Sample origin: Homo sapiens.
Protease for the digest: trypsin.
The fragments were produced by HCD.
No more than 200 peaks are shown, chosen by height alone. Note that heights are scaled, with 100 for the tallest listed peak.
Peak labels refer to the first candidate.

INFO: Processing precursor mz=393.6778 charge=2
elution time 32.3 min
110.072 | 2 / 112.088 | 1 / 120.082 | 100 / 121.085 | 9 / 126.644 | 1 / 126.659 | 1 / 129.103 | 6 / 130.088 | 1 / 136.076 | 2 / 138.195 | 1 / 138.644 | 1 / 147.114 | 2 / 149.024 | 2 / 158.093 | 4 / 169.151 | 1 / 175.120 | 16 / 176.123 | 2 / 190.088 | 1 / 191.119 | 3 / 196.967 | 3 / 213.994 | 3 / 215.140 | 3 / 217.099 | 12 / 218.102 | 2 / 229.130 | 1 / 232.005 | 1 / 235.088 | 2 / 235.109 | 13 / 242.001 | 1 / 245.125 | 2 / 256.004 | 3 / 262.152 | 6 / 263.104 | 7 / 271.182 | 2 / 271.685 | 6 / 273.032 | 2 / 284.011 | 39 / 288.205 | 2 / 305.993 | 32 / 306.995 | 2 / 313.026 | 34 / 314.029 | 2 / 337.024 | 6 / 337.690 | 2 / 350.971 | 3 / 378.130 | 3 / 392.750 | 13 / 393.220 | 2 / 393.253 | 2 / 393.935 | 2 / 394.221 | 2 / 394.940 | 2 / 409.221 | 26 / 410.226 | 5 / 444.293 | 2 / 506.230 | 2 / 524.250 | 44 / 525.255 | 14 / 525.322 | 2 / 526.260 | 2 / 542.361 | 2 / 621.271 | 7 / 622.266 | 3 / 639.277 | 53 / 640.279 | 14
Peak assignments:
ion	m/z
y1+	175.120
y2+	262.152
y3+	409.221
y4+	524.250
y5+	639.277
b2+	263.104
b3+	378.130
y1-NH3+	158.093
y2-NH3+	245.125
y5-H2O+	621.271
a2+	235.109
imm(R-NH3)	112.088
imm(F)	120.082
imm(F) M+1	121.085
y1+ M+1	176.123
y3+ M+1	410.226
y4+ M+1	525.255
y4+ M+2	526.260
y5+ M+1	640.279
Peptide: FDDFSR
Assignment confidence: 98%
Elemental formula: C35H47N9O12
Calculated monoisotopic mass: 785.3344 Da
Precursor mass error: +8.4 ppm
Matched intensity: 60%
Source protein: Mediator of RNA polymerase II transcription subunit 24 (MED24, O75448)
Protein's organism: Homo sapiens
Observed mass: 785.341 Da
Residues whose order the peaks leave open: none